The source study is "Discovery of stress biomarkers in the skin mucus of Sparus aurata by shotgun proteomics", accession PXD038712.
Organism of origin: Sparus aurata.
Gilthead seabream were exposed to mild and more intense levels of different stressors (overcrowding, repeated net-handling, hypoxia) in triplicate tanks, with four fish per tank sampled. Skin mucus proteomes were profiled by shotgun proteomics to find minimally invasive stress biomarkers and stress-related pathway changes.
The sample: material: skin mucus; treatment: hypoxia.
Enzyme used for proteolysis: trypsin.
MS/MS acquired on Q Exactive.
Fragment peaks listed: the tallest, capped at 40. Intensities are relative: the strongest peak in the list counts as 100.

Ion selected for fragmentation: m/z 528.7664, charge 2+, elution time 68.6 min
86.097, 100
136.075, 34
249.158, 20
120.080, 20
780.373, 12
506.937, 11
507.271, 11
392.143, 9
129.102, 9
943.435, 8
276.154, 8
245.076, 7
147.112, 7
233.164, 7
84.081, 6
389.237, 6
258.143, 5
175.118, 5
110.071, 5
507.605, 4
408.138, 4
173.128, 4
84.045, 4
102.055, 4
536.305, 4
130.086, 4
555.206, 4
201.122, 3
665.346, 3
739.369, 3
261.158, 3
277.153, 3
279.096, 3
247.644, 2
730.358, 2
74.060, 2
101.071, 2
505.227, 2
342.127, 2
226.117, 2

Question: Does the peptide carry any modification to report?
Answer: No modifications to list.

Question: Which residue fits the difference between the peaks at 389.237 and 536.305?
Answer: It works out to 147.068, which fits phenylalanine (F) (residue mass 147.068).

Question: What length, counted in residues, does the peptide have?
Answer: 8 residues long.

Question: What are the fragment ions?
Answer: [(147.112, "y_1 +K"), (276.154, "y_2 +E"), (389.237, "y_3 +I"), (536.305, "y_4 +F"), (665.346, "y_5 +E"), (780.373, "y_6 +D"), (943.435, "y_7 +Y"), (277.153, "b_2 +IY"), (129.102, "y_1-H2O"), (130.086, "y_1-NH3"), (258.143, "y_2-H2O"), (249.158, "a_2"), (233.164, "internal FI-CO"), (245.076, "internal DE"), (261.158, "internal FI"), (279.096, "internal YD"), (392.143, "internal DEF"), (408.138, "internal YDE"), (505.227, "internal DEFI"), (555.206, "internal YDEF"), (84.045, "Imm-E-H2O"), (84.081, "Imm-K-NH3"), (86.097, "Imm-L/I"), (102.055, "Imm-E"), (120.080, "Imm-F"), (136.075, "Imm-Y")]

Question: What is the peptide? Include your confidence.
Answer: {"IYDEFIEK": 0.99}

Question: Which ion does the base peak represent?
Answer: At m/z 86.097: Imm-L/I, corresponding to the immonium ion of leucine or isoleucine.